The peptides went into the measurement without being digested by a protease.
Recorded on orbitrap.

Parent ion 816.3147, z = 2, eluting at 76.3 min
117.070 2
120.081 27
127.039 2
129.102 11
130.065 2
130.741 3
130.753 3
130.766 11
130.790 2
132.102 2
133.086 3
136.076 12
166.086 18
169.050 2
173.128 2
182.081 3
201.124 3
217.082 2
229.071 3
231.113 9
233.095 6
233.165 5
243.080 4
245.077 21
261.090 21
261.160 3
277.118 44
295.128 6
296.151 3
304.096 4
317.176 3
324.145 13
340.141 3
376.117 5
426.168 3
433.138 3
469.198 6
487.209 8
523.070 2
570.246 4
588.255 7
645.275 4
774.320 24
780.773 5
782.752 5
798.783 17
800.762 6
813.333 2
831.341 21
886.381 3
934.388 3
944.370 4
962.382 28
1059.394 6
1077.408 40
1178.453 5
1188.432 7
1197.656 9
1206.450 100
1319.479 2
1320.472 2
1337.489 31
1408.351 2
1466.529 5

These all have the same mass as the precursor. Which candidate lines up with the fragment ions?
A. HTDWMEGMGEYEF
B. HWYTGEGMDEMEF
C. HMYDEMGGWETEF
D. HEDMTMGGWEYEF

Option B. Ion types: b and y; matched: 4 for A, 14 for B, 4 for C and 4 for D.

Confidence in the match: 0.99
What each peak is:
- imm F, 120.081
- imm Y, 136.076
- y1, 166.086
- internal DE-28, 217.082
- internal EM-28, 233.095
- internal EM-18, 243.080
- internal DE, 245.077
- internal EM, 261.090
- y2-18, 277.118
- y2, 295.128
- a2, 296.151
- internal GMD, 304.096
- b2, 324.145
- internal MDE, 376.117
- y3, 426.168
- internal EGMD, 433.138
- b3-18, 469.198
- b3, 487.209
- b4-18, 570.246
- b4, 588.255
- b5, 645.275
- b6, 774.320
- b7-18, 813.333
- b7, 831.341
- a8, 934.388
- b8-18, 944.370
- b8, 962.382
- b9-18, 1059.394
- b9, 1077.408
- a10, 1178.453
- b10-18, 1188.432
- b10, 1206.450
- b11-18, 1319.479
- b11-18+i, 1320.472
- b11, 1337.489
- b12, 1466.529